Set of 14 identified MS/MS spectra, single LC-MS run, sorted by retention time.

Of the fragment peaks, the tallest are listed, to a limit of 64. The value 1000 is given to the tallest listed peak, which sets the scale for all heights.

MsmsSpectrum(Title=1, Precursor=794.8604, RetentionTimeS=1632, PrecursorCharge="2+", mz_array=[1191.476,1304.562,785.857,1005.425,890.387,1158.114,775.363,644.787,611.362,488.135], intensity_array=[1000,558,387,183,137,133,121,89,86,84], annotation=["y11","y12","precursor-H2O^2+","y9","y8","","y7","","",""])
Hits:
  QGVLGEDDTGEESPR, probability 0.90
Calculated mass: 1587.7013 Da; Bond coverage: 5 of 14; Order not fixed by the main ion series: Q1-V3, G5-E6, T9-R15

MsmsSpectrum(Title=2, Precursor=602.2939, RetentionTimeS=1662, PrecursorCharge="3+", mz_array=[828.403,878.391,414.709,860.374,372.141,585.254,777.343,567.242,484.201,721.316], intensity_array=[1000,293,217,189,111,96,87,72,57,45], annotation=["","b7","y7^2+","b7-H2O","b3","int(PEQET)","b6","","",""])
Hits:
  [+42.0106]-AEEYKNTVPEQETPK, probability 0.90
Calculated mass: 1803.8527 Da; Bond coverage: 4 of 14; Species: Arabidopsis thaliana; Order not fixed by the main ion series: A1-E3, Y4-N6, P9-K15

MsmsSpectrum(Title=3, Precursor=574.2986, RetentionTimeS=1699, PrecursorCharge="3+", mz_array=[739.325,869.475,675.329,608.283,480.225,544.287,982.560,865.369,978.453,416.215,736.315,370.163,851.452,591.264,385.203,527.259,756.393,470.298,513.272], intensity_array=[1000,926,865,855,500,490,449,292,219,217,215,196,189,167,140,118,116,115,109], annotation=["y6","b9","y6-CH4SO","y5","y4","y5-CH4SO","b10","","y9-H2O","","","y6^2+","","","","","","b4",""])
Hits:
  LKDLPASSGIMQTM[+15.9949]GR, probability 0.90
Calculated mass: 1719.8648 Da; Bond coverage: 5 of 15; Order not fixed by the main ion series: L1-L4, P5-G9, T13-R16

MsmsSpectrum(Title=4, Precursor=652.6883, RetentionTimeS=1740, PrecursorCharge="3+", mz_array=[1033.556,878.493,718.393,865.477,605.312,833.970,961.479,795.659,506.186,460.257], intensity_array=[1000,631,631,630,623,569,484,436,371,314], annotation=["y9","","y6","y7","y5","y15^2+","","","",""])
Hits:
  TTSPIHKSAPAFIELDTK, probability 0.90
Calculated mass: 1955.0364 Da; Bond coverage: 5 of 17; Species: Arabidopsis thaliana; Order not fixed by the main ion series: T1-S3, P4-A9, P10-A11, E14-K18

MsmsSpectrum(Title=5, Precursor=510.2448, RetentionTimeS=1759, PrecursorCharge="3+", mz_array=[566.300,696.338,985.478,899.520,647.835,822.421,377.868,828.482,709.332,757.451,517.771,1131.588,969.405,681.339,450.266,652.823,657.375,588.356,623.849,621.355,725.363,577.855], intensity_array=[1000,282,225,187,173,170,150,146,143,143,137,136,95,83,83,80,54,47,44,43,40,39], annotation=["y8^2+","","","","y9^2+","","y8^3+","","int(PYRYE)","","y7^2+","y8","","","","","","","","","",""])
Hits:
  M[+15.9949]SYPYRYELYK, probability 0.90
Calculated mass: 1527.7068 Da; Bond coverage: 3 of 10; Order not fixed by the main ion series: M1-S2, Y5-K11

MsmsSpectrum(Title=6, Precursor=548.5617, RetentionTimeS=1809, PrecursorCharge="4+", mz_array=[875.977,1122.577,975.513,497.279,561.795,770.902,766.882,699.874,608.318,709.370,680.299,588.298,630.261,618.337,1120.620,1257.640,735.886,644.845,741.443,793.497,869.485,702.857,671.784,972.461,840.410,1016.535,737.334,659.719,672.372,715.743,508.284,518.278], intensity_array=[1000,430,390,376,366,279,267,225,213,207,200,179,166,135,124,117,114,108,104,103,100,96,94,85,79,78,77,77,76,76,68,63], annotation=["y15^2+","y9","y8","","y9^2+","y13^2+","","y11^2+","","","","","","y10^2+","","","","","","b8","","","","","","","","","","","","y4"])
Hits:
  SKPKPLAAYLFTNNKELEK, probability 0.90
Calculated mass: 2190.2049 Da; Bond coverage: 7 of 18; Order not fixed by the main ion series: S1-K4, P5-L6, T12-K15, E16-K19

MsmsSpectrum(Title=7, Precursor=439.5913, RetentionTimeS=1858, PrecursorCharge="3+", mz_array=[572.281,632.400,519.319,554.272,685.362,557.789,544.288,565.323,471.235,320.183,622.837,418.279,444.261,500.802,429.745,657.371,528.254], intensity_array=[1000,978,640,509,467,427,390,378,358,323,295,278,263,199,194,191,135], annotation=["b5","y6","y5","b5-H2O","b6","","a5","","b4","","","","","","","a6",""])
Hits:
  DRAQTILTLASK, probability 0.90
Calculated mass: 1315.7460 Da; Bond coverage: 4 of 11; Order not fixed by the main ion series: D1-Q4, T8-K12

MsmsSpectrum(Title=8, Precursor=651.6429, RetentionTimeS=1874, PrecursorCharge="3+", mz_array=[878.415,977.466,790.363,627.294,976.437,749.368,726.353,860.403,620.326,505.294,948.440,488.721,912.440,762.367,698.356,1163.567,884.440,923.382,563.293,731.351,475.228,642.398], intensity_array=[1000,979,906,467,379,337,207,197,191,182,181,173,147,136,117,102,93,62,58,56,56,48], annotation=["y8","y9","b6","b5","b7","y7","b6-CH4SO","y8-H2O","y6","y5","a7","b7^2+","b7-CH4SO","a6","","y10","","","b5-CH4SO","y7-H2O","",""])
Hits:
  M[+15.9949]RPPEYWVEEDGSITK, probability 0.90
Calculated mass: 1951.8986 Da; Bond coverage: 7 of 15; Order not fixed by the main ion series: M1-E5, G12-K16

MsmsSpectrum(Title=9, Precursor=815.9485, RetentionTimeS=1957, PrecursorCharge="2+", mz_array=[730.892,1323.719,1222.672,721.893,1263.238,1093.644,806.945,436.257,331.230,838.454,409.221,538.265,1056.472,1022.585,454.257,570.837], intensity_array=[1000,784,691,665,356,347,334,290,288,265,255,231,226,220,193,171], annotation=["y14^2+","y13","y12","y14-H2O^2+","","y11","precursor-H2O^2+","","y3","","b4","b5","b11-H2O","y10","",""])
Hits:
  AVHTEASYGASLLALK, probability 0.90
Calculated mass: 1629.8726 Da; Bond coverage: 6 of 15; Order not fixed by the main ion series: A1-V2, S7-L13, A14-K16

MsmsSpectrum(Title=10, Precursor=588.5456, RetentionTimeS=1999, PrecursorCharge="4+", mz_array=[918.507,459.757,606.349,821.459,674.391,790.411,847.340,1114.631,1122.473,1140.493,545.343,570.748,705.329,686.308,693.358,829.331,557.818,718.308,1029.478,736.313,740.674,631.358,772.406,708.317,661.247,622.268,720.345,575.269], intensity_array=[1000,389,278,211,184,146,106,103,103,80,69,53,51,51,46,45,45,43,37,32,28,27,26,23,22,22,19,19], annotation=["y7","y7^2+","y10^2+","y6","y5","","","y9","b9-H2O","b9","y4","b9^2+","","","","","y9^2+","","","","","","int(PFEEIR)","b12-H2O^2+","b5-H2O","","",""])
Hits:
  EFQNC[+57.0215]FDKAPPVPFEEIRK, probability 0.90
Calculated mass: 2350.1416 Da; Bond coverage: 6 of 18; Order not fixed by the main ion series: E1-A9, P11-V12, E16-K19

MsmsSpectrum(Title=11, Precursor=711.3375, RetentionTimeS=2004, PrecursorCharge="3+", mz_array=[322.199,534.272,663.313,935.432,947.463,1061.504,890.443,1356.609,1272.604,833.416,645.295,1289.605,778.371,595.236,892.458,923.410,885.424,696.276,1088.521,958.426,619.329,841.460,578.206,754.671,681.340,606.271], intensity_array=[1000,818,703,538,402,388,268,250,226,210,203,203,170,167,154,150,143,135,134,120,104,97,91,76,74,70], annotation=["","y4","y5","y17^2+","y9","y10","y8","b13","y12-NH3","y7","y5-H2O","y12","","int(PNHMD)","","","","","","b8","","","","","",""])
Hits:
  YVTPNHMDINGGGIEPDFR, probability 0.99
Calculated mass: 2130.9793 Da; Bond coverage: 10 of 18; Order not fixed by the main ion series: Y1-V2, T3-M7, P16-R19

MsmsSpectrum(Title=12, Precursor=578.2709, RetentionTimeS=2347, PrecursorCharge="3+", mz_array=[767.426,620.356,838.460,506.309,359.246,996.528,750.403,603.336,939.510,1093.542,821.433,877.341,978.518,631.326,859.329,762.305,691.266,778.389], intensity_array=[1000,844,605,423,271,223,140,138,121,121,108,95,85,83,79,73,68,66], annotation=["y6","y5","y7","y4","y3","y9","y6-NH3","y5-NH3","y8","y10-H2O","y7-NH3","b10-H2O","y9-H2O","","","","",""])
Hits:
  ADFGGSSDGTAFNFLAR, probability 0.90
Calculated mass: 1731.7853 Da; Bond coverage: 7 of 16; Order not fixed by the main ion series: A1-D8, L15-R17

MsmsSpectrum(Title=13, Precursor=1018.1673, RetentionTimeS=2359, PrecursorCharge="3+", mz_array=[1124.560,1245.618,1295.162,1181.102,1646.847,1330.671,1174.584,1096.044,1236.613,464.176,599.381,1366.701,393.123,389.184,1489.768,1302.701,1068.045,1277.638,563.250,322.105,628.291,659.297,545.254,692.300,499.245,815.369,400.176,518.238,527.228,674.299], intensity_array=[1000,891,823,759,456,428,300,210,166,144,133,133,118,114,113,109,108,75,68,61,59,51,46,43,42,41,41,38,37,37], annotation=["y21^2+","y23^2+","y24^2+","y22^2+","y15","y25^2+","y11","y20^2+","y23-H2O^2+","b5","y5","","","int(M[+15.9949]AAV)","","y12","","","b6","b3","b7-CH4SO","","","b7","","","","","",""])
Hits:
  SSM[+15.9949]AAVEIGGGPWFGTWKGDTSNTPELLK, probability 0.90
Calculated mass: 3051.4648 Da; Bond coverage: 11 of 28; Order not fixed by the main ion series: S1-M3, G10-F14, G15-W17, G19-T24, P25-K29

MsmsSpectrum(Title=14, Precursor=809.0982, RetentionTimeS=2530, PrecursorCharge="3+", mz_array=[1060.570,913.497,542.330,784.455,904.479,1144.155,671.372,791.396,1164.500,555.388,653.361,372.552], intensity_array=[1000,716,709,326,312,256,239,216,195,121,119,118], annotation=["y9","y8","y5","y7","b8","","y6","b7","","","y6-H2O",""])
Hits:
  YKEAEGILVNTFFELEPNAIK, probability 0.90
Calculated mass: 2424.2577 Da; Bond coverage: 7 of 20; Order not fixed by the main ion series: Y1-I7, V9-F12, P17-K21

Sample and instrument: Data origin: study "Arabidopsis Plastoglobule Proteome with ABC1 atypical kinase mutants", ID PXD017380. Species of origin: Arabidopsis thaliana. Sample conditions: strain: Col-0; time: 2.5 weeks growth; medium: soil, 16 hour photoperiod. Peptides were produced with trypsin as the protease. Spectra from Q Exactive.